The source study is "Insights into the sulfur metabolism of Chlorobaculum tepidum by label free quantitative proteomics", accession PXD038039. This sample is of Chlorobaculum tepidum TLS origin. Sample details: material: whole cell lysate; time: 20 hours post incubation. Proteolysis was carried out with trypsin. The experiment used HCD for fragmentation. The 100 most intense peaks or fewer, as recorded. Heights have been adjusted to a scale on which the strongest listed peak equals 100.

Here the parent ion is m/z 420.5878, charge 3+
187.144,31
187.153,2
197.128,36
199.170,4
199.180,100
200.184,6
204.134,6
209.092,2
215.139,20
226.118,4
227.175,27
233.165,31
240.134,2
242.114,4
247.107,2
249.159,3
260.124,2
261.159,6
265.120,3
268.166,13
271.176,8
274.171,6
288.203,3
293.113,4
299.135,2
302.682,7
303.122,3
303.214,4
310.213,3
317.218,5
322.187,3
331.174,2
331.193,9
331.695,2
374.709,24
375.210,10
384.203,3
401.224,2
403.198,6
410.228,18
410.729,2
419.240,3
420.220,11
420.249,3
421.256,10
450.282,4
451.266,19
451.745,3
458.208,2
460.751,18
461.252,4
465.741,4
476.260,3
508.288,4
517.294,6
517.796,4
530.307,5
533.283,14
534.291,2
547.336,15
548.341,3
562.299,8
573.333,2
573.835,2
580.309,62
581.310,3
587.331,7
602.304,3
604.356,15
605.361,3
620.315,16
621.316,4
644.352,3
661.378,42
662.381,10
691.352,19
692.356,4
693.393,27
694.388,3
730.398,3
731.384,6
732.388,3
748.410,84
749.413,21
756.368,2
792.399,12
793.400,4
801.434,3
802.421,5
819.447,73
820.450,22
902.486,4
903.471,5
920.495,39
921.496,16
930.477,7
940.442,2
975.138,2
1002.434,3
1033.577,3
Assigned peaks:
187.144  int. LT-CO
197.128  int. LT-H2O
199.180  a2
200.184  a2 isotope
215.139  int. LT
227.175  b2
242.114  int. TAS-H2O
260.124  int. TAS
274.171  y4++
299.135  int. SGGP
302.682  y5++
303.214  y2
331.193  y6++
331.695  y6++ isotope
374.709  y7++
375.210  y7++ isotope
401.224  y8-H2O++
410.228  y8++
410.729  y8++ isotope
450.282  y3
451.745  y9-H2O++
460.751  y9++
461.252  y9++ isotope
508.288  y10-H2O++
517.294  y10++
517.796  y10++ isotope
530.307  y4-NH3
547.336  y4
548.341  y4 isotope
587.331  y5-NH3
604.356  y5
605.361  y5 isotope
644.352  y6-NH3
661.378  y6
662.381  y6 isotope
730.398  y7-H2O
731.384  y7-NH3
732.388  y7-NH3 isotope
748.410  y7
749.413  y7 isotope
801.434  y8-H2O
802.421  y8-NH3
819.447  y8
820.450  y8 isotope
902.486  y9-H2O
903.471  y9-NH3
920.495  y9
921.496  y9 isotope
1033.577  y10
Best hit: IILTASGGPFRK
Probability correct: 99%
Competing matches: none found
Chemical formula: C58H98N16O15; Calculated monoisotopic mass: 1258.7398 Da; Precursor mass error: +1.4 ppm; Share of listed intensity explained: 66%; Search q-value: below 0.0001; Order not shown by the fragments: R11-K12